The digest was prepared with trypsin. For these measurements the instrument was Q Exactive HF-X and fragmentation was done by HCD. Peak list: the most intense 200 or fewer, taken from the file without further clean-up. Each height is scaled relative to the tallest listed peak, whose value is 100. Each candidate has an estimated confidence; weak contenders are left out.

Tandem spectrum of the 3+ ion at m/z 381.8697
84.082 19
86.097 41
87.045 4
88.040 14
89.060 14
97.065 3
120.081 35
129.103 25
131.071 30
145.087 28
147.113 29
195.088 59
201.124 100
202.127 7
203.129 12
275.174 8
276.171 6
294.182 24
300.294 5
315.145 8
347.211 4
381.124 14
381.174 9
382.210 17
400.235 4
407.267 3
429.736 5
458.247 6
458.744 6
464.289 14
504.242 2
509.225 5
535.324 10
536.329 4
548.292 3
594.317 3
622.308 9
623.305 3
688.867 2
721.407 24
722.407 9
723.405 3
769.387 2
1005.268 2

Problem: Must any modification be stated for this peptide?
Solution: Nope.

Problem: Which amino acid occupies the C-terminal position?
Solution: Lysine, K.

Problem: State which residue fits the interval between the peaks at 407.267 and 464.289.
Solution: The observed gap, 57.022, agrees with the residue mass of glycine (G), 57.021.

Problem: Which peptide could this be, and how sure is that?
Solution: DLGHWAGLFK
ID confidence: high

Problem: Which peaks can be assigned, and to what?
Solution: 84.08 -> Imm-K-NH3 | 86.10 -> Imm-L/I | 88.04 -> a1+ | 120.08 -> Imm-F | 129.10 -> y1-H2O+ | 147.11 -> y1+ | 195.09 -> int. GH | 201.12 -> a2+ | 202.13 -> a2+ isotope | 276.17 -> y2-H2O+ | 294.18 -> y2+ | 315.15 -> int. WAG | 407.27 -> y3+ | 429.74 -> y7++ | 458.25 -> y8++ | 464.29 -> y4+ | 535.32 -> y5+ | 536.33 -> y5+ isotope | 721.41 -> y6+ | 722.41 -> y6+ isotope | 723.41 -> y6+ 2nd isotope

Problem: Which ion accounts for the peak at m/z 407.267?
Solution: m/z 407.267 is y3+: the last 3 residues (LFK), charge 1+.

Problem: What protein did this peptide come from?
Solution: Small ribosomal subunit protein eS12 (RPS12, O97249), residues 92 to 101.